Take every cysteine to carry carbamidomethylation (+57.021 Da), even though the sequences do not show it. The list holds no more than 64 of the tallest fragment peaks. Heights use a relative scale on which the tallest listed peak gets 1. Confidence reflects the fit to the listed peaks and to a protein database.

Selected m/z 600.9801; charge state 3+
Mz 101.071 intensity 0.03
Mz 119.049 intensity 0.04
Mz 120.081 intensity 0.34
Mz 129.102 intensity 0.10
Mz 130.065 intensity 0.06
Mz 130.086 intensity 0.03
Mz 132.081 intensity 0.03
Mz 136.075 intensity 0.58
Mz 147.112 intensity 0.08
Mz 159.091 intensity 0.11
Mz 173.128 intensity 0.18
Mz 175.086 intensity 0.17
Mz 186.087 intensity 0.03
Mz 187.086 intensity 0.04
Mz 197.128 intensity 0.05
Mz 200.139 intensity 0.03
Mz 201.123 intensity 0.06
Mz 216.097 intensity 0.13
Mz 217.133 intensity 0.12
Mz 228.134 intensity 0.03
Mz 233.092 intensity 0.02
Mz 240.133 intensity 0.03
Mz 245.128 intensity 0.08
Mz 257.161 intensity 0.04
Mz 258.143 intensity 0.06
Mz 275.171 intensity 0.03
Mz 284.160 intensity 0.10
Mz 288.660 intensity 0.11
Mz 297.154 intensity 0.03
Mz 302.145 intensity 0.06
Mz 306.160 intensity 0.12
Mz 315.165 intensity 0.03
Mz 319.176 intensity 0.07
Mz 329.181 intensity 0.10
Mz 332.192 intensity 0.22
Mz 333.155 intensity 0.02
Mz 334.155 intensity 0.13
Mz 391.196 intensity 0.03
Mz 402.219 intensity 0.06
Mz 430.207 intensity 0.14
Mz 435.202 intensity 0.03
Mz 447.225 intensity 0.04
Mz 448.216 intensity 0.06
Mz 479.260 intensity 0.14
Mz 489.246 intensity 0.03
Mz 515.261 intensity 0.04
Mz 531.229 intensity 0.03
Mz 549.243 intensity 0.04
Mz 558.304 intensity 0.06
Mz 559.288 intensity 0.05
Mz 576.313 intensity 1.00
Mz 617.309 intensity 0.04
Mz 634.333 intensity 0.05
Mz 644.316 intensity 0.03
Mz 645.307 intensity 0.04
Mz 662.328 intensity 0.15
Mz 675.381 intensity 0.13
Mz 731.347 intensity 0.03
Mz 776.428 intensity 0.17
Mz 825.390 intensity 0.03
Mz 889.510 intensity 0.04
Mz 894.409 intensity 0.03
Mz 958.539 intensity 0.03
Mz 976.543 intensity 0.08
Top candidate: FWTNLYSLTVPFGQK [99%]
Modified residues: none | Calculated mass: 1799.9247 Da | Precursor error: -3.4 ppm | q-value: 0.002 | Source protein: Angiotensin-converting enzyme 2 (ACE2, Q9BYF1) | Position in protein: 274-288
Labelled peaks:
Mz 101.071 intensity 0.03 ion imm Q
Mz 119.049 intensity 0.04 ion none
Mz 120.081 intensity 0.34 ion imm F
Mz 129.102 intensity 0.10 ion y1-H2O
Mz 130.065 intensity 0.06 ion none
Mz 130.086 intensity 0.03 ion y1-NH3
Mz 132.081 intensity 0.03 ion none
Mz 136.075 intensity 0.58 ion imm Y
Mz 147.112 intensity 0.08 ion y1
Mz 159.091 intensity 0.11 ion imm W
Mz 173.128 intensity 0.18 ion internal SL-CO
Mz 175.086 intensity 0.17 ion none
Mz 186.087 intensity 0.03 ion internal GQ
Mz 187.086 intensity 0.04 ion none
Mz 197.128 intensity 0.05 ion internal VP
Mz 200.139 intensity 0.03 ion internal NL-CO
Mz 201.123 intensity 0.06 ion internal SL
Mz 216.097 intensity 0.13 ion internal TN
Mz 217.133 intensity 0.12 ion internal PF-CO
Mz 228.134 intensity 0.03 ion internal NL
Mz 233.092 intensity 0.02 ion none
Mz 240.133 intensity 0.03 ion y4²⁺
Mz 245.128 intensity 0.08 ion internal PF
Mz 257.161 intensity 0.04 ion y2-H2O
Mz 258.143 intensity 0.06 ion y2-NH3
Mz 275.171 intensity 0.03 ion y2
Mz 284.160 intensity 0.10 ion none
Mz 288.660 intensity 0.11 ion y5²⁺
Mz 297.154 intensity 0.03 ion none
Mz 302.145 intensity 0.06 ion none
Mz 306.160 intensity 0.12 ion a2
Mz 315.165 intensity 0.03 ion y3-NH3
Mz 319.176 intensity 0.07 ion none
Mz 329.181 intensity 0.10 ion internal TNL
Mz 332.192 intensity 0.22 ion y3
Mz 333.155 intensity 0.02 ion internal FGQ
Mz 334.155 intensity 0.13 ion b2
Mz 391.196 intensity 0.03 ion internal NLY
Mz 402.219 intensity 0.06 ion none
Mz 430.207 intensity 0.14 ion internal PFGQ
Mz 435.202 intensity 0.03 ion b3
Mz 447.225 intensity 0.04 ion none
Mz 448.216 intensity 0.06 ion none
Mz 479.260 intensity 0.14 ion y4
Mz 489.246 intensity 0.03 ion none
Mz 515.261 intensity 0.04 ion internal WTNL
Mz 531.229 intensity 0.03 ion b4-H2O
Mz 549.243 intensity 0.04 ion b4
Mz 558.304 intensity 0.06 ion none
Mz 559.288 intensity 0.05 ion y5-NH3
Mz 576.313 intensity 1.00 ion y5
Mz 617.309 intensity 0.04 ion none
Mz 634.333 intensity 0.05 ion a5
Mz 644.316 intensity 0.03 ion b5-H2O
Mz 645.307 intensity 0.04 ion b5-NH3
Mz 662.328 intensity 0.15 ion b5
Mz 675.381 intensity 0.13 ion y6
Mz 731.347 intensity 0.03 ion none
Mz 776.428 intensity 0.17 ion y7
Mz 825.390 intensity 0.03 ion b6
Mz 889.510 intensity 0.04 ion y8
Mz 894.409 intensity 0.03 ion b7-H2O
Mz 958.539 intensity 0.03 ion y9-H2O
Mz 976.543 intensity 0.08 ion y9

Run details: organism=Homo sapiens. Conditions of this sample: strain: HEK293T; material: cell lysate; genotype: Flag-ACE2 overexpression; treatment: bait: Flag-ACE2; extract: anti-FLAG M2 immunoprecipitation, whole gel lane. Cleavage enzyme: trypsin. The spectra come from Q Exactive HF, and fragmentation was by HCD.